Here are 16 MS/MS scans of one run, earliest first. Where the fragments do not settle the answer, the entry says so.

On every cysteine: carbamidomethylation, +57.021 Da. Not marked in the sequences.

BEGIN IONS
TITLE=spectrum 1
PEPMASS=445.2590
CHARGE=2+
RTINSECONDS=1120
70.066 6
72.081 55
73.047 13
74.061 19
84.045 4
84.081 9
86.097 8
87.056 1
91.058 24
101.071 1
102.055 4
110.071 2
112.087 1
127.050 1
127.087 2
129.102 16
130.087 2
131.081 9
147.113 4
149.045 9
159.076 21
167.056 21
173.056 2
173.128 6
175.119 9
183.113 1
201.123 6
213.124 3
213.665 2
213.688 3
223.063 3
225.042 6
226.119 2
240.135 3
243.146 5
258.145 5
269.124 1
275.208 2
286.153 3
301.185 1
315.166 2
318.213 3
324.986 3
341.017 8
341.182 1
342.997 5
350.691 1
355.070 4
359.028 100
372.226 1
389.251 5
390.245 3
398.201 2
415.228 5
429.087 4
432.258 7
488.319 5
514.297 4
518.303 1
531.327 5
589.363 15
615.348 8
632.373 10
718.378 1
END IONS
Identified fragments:
| m/z | ion |
|---|---|
| 147.11 | y1 |
| 318.21 | y2 |
| 432.26 | y3 |
| 531.33 | y4 |
| 632.37 | y5 |
| 159.08 | b2 |
| 258.15 | b3 |
| 129.10 | y1-18 |
| 130.09 | y1-17 |
| 301.19 | y2-17 |
| 415.23 | y3-17 |
| 514.30 | y4-17 |
| 615.35 | y5-17 |
| 240.14 | b3-18 |
| 341.18 | b4-18 |
| 74.06 | a1 |
| 131.08 | a2 |
| 315.17 | int(TVN) |
| 72.08 | imm V |
| 84.08 | imm K-17 |
| 87.06 | imm N |
Call: TGVTVNK[Carbamyl]K (0.90)
Modifications: carbamylation on K7 | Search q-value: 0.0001 | Protein: Uncharacterized protein (DPMN_118122, A0A9D4JN80) | Position in protein: 167-174

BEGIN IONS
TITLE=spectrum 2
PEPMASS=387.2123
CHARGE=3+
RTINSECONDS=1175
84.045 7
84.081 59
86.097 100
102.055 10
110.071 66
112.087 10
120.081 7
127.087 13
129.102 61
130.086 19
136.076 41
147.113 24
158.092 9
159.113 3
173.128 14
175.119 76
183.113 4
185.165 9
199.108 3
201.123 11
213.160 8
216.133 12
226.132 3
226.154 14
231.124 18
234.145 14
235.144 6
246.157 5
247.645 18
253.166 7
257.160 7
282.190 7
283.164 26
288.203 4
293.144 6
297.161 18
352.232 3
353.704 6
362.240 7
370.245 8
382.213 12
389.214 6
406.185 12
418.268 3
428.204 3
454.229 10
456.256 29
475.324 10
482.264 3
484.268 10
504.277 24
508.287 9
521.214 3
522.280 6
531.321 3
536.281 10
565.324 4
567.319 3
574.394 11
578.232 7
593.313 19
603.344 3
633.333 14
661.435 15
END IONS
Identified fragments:
| m/z | ion |
|---|---|
| 147.11 | y1 |
| 234.15 | y2 |
| 199.11 | y3^2 |
| 454.23 | y4 |
| 456.26 | b4 |
| 593.31 | b5 |
| 297.16 | b5^2 |
| 353.70 | b6^2 |
| 382.21 | b7^2 |
| 129.10 | y1-18 |
| 130.09 | y1-17 |
| 216.13 | y2-18 |
| 565.32 | a5 |
| 84.05 | imm E-18 |
| 84.08 | imm K-17 |
| 86.10 | imm L/I |
| 102.06 | imm E |
| 110.07 | imm H |
| 112.09 | imm R-17 |
| 136.08 | imm Y |
Call: RELGHLGYSK (0.99)
Modifications: none | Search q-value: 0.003 | Protein: Cytochrome b-c1 complex subunit 8 (DPMN_114563, A0A9D4KL70) | Position in protein: 35-44

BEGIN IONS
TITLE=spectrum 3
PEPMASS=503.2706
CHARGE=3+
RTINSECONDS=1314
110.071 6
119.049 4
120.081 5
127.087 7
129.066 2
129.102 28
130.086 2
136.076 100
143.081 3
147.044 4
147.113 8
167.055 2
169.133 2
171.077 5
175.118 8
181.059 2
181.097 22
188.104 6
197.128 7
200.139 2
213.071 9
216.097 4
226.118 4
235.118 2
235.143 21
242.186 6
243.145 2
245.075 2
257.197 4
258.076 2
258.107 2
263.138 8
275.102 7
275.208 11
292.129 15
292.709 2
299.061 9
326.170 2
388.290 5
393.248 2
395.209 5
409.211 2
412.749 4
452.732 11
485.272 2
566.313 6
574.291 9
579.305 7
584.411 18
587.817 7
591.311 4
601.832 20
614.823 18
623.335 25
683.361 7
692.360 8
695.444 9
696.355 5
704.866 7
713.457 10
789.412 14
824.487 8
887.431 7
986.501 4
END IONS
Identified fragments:
| m/z | ion |
|---|---|
| 175.12 | y1 |
| 574.29 | y6 |
| 452.73 | y9^2 |
| 587.82 | y11^2 |
| 623.34 | y12^2 |
| 704.87 | y13^2 |
| 263.14 | b2 |
| 887.43 | y9-17 |
| 986.50 | y10-17 |
| 614.82 | y12-17^2 |
| 696.36 | y13-17^2 |
| 579.31 | b11-18^2 |
| 235.14 | a2 |
| 243.15 | int(AK[Carbamyl]) |
| 136.08 | imm Y |
Call: VYAK[Carbamyl]VSSRPGSTGR (0.85)
Modifications: carbamylation on K4 | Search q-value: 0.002

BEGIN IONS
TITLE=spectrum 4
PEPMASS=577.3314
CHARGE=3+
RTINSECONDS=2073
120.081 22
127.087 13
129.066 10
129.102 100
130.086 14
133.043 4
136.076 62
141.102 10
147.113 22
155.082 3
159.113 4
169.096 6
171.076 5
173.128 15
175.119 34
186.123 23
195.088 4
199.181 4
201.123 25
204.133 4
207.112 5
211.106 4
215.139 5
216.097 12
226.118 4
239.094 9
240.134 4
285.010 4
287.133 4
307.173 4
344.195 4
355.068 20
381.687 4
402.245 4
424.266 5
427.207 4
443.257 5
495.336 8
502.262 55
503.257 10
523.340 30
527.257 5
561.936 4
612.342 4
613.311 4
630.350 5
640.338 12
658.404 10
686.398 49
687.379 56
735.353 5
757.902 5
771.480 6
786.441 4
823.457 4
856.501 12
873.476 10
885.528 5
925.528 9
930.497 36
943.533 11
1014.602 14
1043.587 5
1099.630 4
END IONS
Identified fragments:
| m/z | ion |
|---|---|
| 175.12 | y1 |
| 502.26 | y4 |
| 630.35 | y5 |
| 687.38 | y6 |
| 344.20 | y6^2 |
| 786.44 | y7 |
| 873.48 | y8 |
| 930.50 | y9 |
| 1043.59 | y10 |
| 424.27 | b4 |
| 523.34 | b5 |
| 686.40 | b6 |
| 856.50 | b8 |
| 943.53 | b9 |
| 1099.63 | b11 |
| 287.13 | y2-17 |
| 612.34 | y5-18 |
| 307.17 | y5-17^2 |
| 925.53 | b9-18 |
| 658.40 | a6 |
| 141.10 | int(PA-28) |
| 169.10 | int(PA) |
| 186.12 | int(GK) |
| 136.08 | imm Y |
Call: RPAVVYIGSVGKPTER picked at isotope +1 (0.99)
Modifications: none | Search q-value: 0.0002 | Protein: Probable ATP-dependent RNA helicase DDX23 (DPMN_064711, A0A9D4CCQ5) | Position in protein: 599-614

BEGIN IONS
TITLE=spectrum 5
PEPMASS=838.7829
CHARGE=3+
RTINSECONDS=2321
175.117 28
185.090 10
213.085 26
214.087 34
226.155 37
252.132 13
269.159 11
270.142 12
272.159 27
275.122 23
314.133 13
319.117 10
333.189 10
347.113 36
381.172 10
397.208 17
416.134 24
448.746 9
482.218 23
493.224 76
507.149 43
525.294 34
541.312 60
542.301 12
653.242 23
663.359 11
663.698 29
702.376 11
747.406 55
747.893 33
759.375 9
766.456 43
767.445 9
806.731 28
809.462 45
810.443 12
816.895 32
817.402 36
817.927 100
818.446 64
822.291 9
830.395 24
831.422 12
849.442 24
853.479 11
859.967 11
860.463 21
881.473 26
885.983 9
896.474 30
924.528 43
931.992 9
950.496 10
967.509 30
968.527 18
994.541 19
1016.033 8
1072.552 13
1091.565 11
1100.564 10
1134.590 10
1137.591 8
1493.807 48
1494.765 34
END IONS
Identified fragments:
| m/z | ion |
|---|---|
| 175.12 | y1 |
| 541.31 | y5 |
| 766.46 | y7 |
| 853.48 | y8 |
| 924.53 | y9 |
| 663.36 | y13^2 |
| 1493.81 | y15 |
| 747.41 | y15^2 |
| 881.47 | y17^2 |
| 931.99 | y18^2 |
| 967.51 | y19^2 |
| 1016.03 | y20^2 |
| 272.16 | b3 |
| 831.42 | b17^2 |
| 1100.56 | b11-18 |
| 252.13 | int(ATP-18) |
| 270.14 | int(ATP) |
| 314.13 | int(TPD) |
| 381.17 | int(PDPA) |
| 482.22 | int(PDPAT) |
Call: VATPDPATPK[Carbamyl]PASTNVASPKPATPR (0.85)
Modifications: carbamylation on K10 | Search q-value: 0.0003 | Protein: FHA domain-containing protein (DPMN_065973, A0A9D3YWY0) | Position in protein: 395-419

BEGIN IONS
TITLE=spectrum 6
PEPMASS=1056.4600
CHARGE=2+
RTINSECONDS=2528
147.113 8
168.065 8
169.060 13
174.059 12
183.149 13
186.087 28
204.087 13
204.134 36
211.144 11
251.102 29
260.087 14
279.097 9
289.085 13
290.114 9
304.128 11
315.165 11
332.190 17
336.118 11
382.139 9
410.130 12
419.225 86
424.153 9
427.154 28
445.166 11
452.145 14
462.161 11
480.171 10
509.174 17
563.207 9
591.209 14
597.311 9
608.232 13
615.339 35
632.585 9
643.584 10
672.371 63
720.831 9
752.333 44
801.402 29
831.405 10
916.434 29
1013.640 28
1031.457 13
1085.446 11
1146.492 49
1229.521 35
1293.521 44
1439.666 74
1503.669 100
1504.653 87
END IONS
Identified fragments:
| m/z | ion |
|---|---|
| 147.11 | y1 |
| 204.13 | y2 |
| 332.19 | y3 |
| 419.23 | y4 |
| 615.34 | y6 |
| 672.37 | y7 |
| 801.40 | y8 |
| 916.43 | y9 |
| 1031.46 | y10 |
| 1146.49 | y11 |
| 1293.52 | y12 |
| 1503.67 | y14 |
| 752.33 | y14^2 |
| 186.09 | b2 |
| 445.17 | b5 |
| 608.23 | b6 |
| 315.17 | y3-17 |
| 1229.52 | y12-64 |
| 1439.67 | y14-64 |
| 169.06 | b2-17 |
| 427.15 | b5-18 |
| 591.21 | b6-17 |
| 183.15 | int(PI-28) |
| 211.14 | int(PI) |
| 251.10 | int(DY-28) |
| 260.09 | int(SGD) |
| 279.10 | int(DY) |
| 336.12 | int(GDY) |
Call: GQSGDYPIM[Oxidation]DDDEGPVSQGK picked at isotope +1 (0.90)
Modifications: oxidation on M9 | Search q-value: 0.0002 | Protein: Uncharacterized protein (DPMN_091589, A0A9D4R041) | Position in protein: 673-692

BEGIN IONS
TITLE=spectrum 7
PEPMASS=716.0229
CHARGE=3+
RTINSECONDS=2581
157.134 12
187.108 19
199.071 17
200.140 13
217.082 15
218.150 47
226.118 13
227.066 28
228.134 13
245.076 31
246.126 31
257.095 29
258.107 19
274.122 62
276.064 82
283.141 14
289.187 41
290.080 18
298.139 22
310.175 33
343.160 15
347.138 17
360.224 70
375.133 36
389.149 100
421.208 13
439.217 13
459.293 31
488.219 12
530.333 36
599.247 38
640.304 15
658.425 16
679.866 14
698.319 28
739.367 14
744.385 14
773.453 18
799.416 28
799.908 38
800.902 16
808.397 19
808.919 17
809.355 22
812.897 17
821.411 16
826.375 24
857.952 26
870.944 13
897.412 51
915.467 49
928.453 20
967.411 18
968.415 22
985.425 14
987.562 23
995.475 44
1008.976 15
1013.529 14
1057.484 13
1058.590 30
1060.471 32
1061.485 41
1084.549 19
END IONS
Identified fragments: none
Call: none found

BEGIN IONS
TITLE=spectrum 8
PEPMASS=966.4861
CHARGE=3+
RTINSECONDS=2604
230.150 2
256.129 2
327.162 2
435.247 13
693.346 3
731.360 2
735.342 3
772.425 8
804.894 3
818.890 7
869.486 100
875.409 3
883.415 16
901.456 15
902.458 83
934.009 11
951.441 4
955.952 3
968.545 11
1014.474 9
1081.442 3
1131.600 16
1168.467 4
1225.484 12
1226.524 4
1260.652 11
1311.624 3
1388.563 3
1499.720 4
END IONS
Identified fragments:
| m/z | ion |
|---|---|
| 772.43 | y8 |
| 869.49 | y9 |
| 435.25 | y9^2 |
| 968.55 | y10 |
| 1131.60 | y11 |
| 1260.65 | y12 |
| 230.15 | b2 |
| 1311.62 | b11 |
| 1499.72 | b13 |
| 818.89 | b14^2 |
| 883.42 | b15^2 |
| 1014.47 | b17^2 |
| 951.44 | b8-17 |
| 955.95 | b16-18^2 |
Call: TKEEIEHTTELSTHEYVPPAGAITSR picked at isotope +1 (0.90)
Modifications: none | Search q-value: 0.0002 | Protein: Ankyrin (DPMN_032705, A0A9D4RI74) | Position in protein: 1184-1209

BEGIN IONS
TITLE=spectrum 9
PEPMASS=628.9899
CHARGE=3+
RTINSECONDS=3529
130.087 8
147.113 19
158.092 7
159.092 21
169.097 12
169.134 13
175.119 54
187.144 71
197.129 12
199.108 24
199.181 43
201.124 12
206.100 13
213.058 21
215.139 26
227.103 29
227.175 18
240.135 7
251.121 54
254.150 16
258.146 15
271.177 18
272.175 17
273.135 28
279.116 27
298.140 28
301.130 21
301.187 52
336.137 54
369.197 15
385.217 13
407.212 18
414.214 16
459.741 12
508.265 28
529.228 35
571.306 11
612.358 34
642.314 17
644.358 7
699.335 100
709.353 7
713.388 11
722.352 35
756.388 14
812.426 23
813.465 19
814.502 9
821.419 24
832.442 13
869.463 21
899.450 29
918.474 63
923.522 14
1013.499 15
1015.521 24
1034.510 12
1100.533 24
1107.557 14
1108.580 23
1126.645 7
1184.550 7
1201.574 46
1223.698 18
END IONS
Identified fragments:
| m/z | ion |
|---|---|
| 175.12 | y1 |
| 369.20 | y3 |
| 529.23 | y4 |
| 642.31 | y5 |
| 699.34 | y6 |
| 812.43 | y7 |
| 899.45 | y8 |
| 1013.50 | y9 |
| 1100.53 | y10 |
| 1201.57 | y11 |
| 271.18 | b2 |
| 385.22 | b3 |
| 571.31 | b4 |
| 158.09 | y1-17 |
| 1184.55 | y11-17 |
| 254.15 | b2-17 |
| 240.14 | int(SLG-18) |
| 258.15 | int(SLG) |
| 414.21 | int(NWI) |
| 159.09 | imm W |
Call: VK[Carbamyl]NWITSNSLGLCGHR (0.85)
Modifications: carbamylation on K2 | Protein: Protein disulfide-isomerase (DPMN_114495, A0A9D4QRL5) | Position in protein: 221-236

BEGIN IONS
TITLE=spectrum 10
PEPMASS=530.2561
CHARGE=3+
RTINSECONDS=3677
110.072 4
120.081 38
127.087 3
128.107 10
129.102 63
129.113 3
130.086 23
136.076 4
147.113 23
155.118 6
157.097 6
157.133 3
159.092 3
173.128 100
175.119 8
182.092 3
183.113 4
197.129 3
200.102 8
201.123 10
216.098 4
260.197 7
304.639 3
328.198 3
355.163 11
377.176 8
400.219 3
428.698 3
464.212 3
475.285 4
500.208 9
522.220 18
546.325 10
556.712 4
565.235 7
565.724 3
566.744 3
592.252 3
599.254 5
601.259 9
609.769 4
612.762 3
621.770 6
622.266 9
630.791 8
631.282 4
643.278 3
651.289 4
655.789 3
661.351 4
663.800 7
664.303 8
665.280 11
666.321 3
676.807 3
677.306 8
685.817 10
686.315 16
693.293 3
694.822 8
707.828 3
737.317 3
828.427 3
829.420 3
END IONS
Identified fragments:
| m/z | ion |
|---|---|
| 147.11 | y1 |
| 260.20 | y2 |
| 475.29 | y4 |
| 546.33 | y5 |
| 661.35 | y6 |
| 630.79 | y11^2 |
| 694.82 | y12^2 |
| 201.12 | b2 |
| 400.22 | b4 |
| 129.10 | y1-18 |
| 130.09 | y1-17 |
| 685.82 | y12-18^2 |
| 686.32 | y12-17^2 |
| 183.11 | b2-18 |
| 173.13 | a2 |
| 200.10 | int(QA) |
| 216.10 | int(SQ) |
| 120.08 | imm F |
Call: TVQAIETFDASQLK and a calcium ion in place of two protons (+37.947 Da), position not fixed by the fragments (0.90)
Protein: Thymosin beta (DPMN_113171, A0A9D4KH13) | Position in protein: 43-56

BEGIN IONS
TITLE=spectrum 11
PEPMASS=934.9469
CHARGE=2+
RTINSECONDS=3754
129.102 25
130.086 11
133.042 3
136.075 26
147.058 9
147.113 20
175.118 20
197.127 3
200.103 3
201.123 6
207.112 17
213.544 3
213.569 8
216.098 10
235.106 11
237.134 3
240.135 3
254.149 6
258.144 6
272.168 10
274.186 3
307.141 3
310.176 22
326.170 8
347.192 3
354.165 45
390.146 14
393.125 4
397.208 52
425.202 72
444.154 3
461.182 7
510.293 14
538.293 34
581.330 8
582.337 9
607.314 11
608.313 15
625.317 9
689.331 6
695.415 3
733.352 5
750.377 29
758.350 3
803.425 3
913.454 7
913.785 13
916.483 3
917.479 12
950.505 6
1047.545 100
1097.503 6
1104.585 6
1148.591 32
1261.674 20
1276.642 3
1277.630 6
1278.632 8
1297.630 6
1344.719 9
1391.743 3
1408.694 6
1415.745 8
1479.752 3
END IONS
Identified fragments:
| m/z | ion |
|---|---|
| 175.12 | y1 |
| 274.19 | y2 |
| 538.29 | y4 |
| 750.38 | y6 |
| 950.51 | y8 |
| 1047.55 | y9 |
| 1148.59 | y10 |
| 1261.67 | y11 |
| 1408.69 | y12 |
| 1479.75 | y13 |
| 390.15 | b3 |
| 461.18 | b4 |
| 733.35 | y6-17 |
| 1344.72 | y12-64 |
| 1415.75 | y13-64 |
| 444.15 | b4-17 |
| 758.35 | b7-64 |
| 326.17 | int(IPD) |
| 136.08 | imm Y |
Call: [Carbamyl]-TNMAM[Oxidation]LTPSIPDYTVR (0.55)

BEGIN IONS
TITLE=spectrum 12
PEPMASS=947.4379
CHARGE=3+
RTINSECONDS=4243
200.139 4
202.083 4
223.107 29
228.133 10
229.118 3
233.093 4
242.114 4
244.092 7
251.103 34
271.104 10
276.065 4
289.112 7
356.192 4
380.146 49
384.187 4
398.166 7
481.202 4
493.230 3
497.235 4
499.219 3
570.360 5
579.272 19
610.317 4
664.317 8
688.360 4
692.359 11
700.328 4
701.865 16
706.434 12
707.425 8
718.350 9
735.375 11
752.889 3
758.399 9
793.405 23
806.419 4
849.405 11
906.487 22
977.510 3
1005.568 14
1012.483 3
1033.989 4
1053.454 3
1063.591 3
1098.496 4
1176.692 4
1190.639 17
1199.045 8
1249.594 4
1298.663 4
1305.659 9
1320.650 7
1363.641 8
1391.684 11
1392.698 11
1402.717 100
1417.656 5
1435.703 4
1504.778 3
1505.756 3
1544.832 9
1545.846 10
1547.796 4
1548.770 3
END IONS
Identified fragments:
| m/z | ion |
|---|---|
| 735.38 | y5 |
| 849.41 | y6 |
| 977.51 | y7 |
| 1363.64 | y11 |
| 1547.80 | y13 |
| 1033.99 | y17^2 |
| 1098.50 | y18^2 |
| 202.08 | b3 |
| 289.11 | b4 |
| 1053.45 | b20^2 |
| 718.35 | y5-17 |
| 1417.66 | y12-17 |
| 271.10 | b4-18 |
| 384.19 | b5-18 |
| 499.22 | b6-17 |
Call: SGGSLNEEMCDIIAADEAKNPYEK[Carbamyl]R (0.30)

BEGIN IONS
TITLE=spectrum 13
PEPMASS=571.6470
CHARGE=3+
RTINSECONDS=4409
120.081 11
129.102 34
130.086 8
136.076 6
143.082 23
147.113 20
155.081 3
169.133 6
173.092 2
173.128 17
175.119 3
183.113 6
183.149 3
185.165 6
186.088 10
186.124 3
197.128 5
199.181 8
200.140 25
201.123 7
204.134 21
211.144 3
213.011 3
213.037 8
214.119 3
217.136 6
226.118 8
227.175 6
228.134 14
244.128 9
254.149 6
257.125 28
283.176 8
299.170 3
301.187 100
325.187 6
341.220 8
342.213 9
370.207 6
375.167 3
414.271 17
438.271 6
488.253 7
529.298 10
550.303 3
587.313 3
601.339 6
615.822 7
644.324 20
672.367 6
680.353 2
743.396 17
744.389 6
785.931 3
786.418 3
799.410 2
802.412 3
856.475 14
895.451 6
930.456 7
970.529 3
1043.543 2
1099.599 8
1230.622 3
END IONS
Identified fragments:
| m/z | ion |
|---|---|
| 147.11 | y1 |
| 204.13 | y2 |
| 301.19 | y3 |
| 414.27 | y4 |
| 529.30 | y5 |
| 644.32 | y6 |
| 743.40 | y7 |
| 856.48 | y8 |
| 1099.60 | y10 |
| 550.30 | y10^2 |
| 615.82 | y11^2 |
| 672.37 | y12^2 |
| 785.93 | y14^2 |
| 143.08 | b2 |
| 257.13 | b3 |
| 370.21 | b4 |
| 970.53 | b9 |
| 129.10 | y1-18 |
| 130.09 | y1-17 |
| 186.12 | y2-18 |
| 283.18 | y3-18 |
| 342.21 | a4 |
| 155.08 | int(PG) |
| 183.15 | int(LP-28) |
| 186.09 | int(AN) |
| 199.18 | int(LL-28) |
| 200.14 | int(NL-28) |
| 211.14 | int(LP) |
| 227.18 | int(LL) |
| 228.13 | int(NL) |
| 244.13 | int(N[Deamidated]K) |
| 299.17 | int(ANL) |
| 341.22 | int(NLL) |
| 375.17 | int(MN[Deamidated]K) |
| 488.25 | int(LMN[Deamidated]K) |
Call: AANLLMN[Deamidated]KLVDDLPGK (0.99)
Modifications: deamidation on N7 | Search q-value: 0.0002 | Protein: glutamate dehydrogenase [NAD(P)(+)] (DPMN_024306, A0A9D4LPJ0) | Position in protein: 62-77

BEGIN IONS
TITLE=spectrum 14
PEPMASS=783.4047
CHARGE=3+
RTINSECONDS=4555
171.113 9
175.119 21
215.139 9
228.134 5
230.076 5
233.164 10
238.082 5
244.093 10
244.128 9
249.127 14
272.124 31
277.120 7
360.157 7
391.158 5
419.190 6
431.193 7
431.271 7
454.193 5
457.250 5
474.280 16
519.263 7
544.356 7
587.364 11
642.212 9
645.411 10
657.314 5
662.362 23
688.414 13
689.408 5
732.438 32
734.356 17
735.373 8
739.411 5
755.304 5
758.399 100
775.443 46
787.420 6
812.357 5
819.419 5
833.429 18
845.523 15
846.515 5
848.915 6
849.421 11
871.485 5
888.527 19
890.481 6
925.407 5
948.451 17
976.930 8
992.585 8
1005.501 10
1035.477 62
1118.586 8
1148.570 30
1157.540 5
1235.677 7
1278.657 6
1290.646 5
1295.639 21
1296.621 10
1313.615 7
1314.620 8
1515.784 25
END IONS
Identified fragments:
| m/z | ion |
|---|---|
| 175.12 | y1 |
| 474.28 | y3 |
| 587.36 | y4 |
| 688.41 | y5 |
| 775.44 | y6 |
| 888.53 | y7 |
| 171.11 | b2 |
| 1313.62 | b11 |
| 657.31 | b11^2 |
| 457.25 | y3-17 |
| 925.41 | b8-17 |
| 1314.62 | b11 13C |
Call: AVQDDNWLKNEFISTIQK[Carbamyl]R (0.90)
Modifications: carbamylation on K18 | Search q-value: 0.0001

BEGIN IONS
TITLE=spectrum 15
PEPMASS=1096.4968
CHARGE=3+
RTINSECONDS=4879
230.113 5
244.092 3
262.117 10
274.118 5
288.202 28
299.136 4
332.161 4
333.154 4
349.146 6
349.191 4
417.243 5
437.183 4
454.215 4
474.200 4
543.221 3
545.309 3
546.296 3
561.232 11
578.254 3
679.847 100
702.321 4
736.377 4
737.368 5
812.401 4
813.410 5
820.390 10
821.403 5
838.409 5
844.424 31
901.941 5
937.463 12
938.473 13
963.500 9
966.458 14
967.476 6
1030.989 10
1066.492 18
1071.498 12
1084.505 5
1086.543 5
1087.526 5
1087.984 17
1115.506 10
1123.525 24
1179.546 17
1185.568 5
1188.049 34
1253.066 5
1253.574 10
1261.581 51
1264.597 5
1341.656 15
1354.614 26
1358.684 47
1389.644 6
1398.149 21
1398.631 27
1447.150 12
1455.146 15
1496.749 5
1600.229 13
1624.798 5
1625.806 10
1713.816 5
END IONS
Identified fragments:
| m/z | ion |
|---|---|
| 288.20 | y2 |
| 417.24 | y3 |
| 546.30 | y4 |
| 1358.68 | y11 |
| 679.85 | y11^2 |
| 737.37 | y12^2 |
| 844.42 | y14^2 |
| 901.94 | y15^2 |
| 966.46 | y16^2 |
| 1030.99 | y17^2 |
| 1066.49 | y18^2 |
| 1123.53 | y19^2 |
| 1188.05 | y20^2 |
| 1261.58 | y21^2 |
| 1354.61 | y22^2 |
| 1398.15 | y23^2 |
| 1455.15 | y24^2 |
| 230.11 | b3 |
| 578.25 | b6 |
| 1341.66 | y11-17 |
| 1179.55 | y20-17^2 |
| 1253.07 | y21-17^2 |
| 1389.64 | y23-17^2 |
| 474.20 | b5-17 |
| 561.23 | b6-17 |
| 244.09 | int(EN) |
| 262.12 | int(FN) |
| 274.12 | int(SW) |
| 333.15 | int(AFN) |
| 1253.57 | y21-17^2 13C |
Call: ASAFNSWFENAEEDLTDPVRCNSVEEIR picked at isotope +2 (0.98)
Modifications: only the fixed ones | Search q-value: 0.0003

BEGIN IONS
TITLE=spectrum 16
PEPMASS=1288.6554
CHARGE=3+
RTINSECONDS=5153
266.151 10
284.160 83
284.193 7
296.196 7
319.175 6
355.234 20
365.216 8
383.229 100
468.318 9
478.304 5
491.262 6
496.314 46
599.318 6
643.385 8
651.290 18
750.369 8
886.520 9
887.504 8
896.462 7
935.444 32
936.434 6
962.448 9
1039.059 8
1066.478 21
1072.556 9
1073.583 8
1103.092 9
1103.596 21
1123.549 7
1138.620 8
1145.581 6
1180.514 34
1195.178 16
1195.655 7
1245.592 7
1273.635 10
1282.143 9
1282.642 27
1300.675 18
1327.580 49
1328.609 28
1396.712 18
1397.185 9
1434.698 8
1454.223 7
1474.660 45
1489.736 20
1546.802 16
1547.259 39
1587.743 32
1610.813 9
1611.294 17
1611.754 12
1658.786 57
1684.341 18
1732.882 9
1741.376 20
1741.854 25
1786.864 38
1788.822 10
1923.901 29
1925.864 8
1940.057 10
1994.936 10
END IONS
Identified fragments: none
Call: unknown

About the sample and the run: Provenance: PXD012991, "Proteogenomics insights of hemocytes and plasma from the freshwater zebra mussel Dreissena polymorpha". Biological source: Dreissena polymorpha. Enzymatic digestion was performed using trypsin. What were the spectra measured on? Q Exactive.